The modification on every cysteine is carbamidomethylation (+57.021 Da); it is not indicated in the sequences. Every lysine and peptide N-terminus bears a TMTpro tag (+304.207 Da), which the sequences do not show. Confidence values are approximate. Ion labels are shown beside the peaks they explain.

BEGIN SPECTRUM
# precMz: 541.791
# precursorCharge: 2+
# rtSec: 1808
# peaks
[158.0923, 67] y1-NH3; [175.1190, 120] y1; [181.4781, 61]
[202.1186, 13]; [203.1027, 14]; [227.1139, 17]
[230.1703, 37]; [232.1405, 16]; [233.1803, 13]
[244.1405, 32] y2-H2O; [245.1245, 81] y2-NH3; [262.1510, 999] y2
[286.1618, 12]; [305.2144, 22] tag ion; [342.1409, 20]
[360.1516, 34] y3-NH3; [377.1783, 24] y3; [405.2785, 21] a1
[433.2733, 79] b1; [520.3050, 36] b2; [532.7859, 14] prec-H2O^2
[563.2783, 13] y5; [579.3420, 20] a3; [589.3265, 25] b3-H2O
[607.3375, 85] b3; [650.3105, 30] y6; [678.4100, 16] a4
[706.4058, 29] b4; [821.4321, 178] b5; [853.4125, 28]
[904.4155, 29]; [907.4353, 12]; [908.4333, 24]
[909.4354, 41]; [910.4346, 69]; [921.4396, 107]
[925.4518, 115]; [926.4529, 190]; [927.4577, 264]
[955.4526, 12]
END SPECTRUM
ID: QSSVDSR
How sure: 99%
Mods: only the fixed ones
Molecular formula: C37[13C]7H76N12[15N]2O17
Calculated mass: 1081.5688 Da
Cleavages seen: 6 of 6
Neutral mass: 1081.567 Da
Residues the ladder does not order: none

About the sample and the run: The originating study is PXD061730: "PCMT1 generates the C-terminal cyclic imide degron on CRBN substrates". Organisms in this study: Homo sapiens and Mus musculus. The study tests whether the enzyme PCMT1 forms the C-terminal cyclic imide degron recognised by cereblon (CRBN), and how PCMT1 and CRBN regulate substrates such as GLUL and PPA1. The deposited runs are high-pH fractions of one TMT-multiplexed proteome of hippocampus from wild-type and Crbn knockout mice, with 4 mice per genotype. Sample conditions: run type: fraction series; material: hippocampus; tmt channels: wild type and Crbn knockout mice (4 each); fraction: 7. Digestion: trypsin. Acquired on Orbitrap Eclipse with HCD.